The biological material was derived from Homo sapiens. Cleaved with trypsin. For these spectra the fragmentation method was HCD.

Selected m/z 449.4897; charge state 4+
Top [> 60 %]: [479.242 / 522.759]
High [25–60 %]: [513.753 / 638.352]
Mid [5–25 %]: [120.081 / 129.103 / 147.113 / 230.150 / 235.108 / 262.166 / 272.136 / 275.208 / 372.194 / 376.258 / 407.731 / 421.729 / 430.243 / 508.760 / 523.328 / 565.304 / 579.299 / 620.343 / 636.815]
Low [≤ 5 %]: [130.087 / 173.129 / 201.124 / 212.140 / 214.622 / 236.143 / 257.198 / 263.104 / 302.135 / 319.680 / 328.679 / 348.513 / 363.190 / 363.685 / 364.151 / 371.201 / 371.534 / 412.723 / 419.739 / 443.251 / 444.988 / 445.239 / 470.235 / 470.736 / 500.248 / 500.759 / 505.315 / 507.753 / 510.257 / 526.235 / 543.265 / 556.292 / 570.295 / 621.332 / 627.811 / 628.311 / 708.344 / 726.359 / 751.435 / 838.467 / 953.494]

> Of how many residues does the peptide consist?
Length: 15 residues.

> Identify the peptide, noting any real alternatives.
RRDDISVDSLDFTKK
Chance of being right: 0.99

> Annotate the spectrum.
{"immonium F": 120.081, "y1-H2O": 129.103, "y1-NH3": 130.087, "y1": 147.113, "int. IS-CO": 173.129, "int. IS": 201.124, "int. TK-H2O": 212.140, "b3 2+": 214.622, "int. TK": 230.150, "int. DF-CO": 235.108, "y2-H2O": 257.198, "y4 2+": 262.166, "int. DF": 263.104, "b4 2+": 272.136, "y2": 275.208, "int. SVD": 302.135, "y5 2+": 319.680, "b5 2+": 328.679, "b6-H2O 2+": 363.190, "b6-NH3 2+": 363.685, "int. DFT": 364.151, "b6 2+": 372.194, "y3": 376.258, "b7-H2O 2+": 412.723, "y7 2+": 419.739, "b7 2+": 421.729, "parent-H2O 4+": 444.988, "parent-H2O 4+ M+1": 445.239, "b8-H2O 2+": 470.235, "b8-H2O 2+ M+1": 470.736, "b8 2+": 479.242, "int. RDDI": 500.248, "y4-H2O": 505.315, "b9-H2O 2+": 513.753, "b9 2+": 522.759, "y4": 523.328, "b4-NH3": 526.235, "b4": 543.265, "b10 2+": 579.299, "y5-H2O": 620.343, "y5-NH3": 621.332, "b11-H2O 2+": 627.811, "b11-H2O 2+ M+1": 628.311, "b11 2+": 636.815, "y5": 638.352, "b6-NH3": 726.359, "y6": 751.435, "y7": 838.467, "y8": 953.494}

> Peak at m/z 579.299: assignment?
The peak at m/z 579.299 comes from b10 2+, that is, the first 10 residues (RRDDISVDSL), charge 2+.

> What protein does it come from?
Serine/threonine-protein phosphatase 2A 55 kDa regulatory subunit B gamma isoform (PPP2R2C, Q9Y2T4), residues 400 to 414.

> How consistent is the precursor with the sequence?
A theoretical m/z of 449.4891 puts the error at +1.4 ppm.

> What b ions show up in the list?
b3, b4, b5, b6, b7, b8, b9, b10 and b11.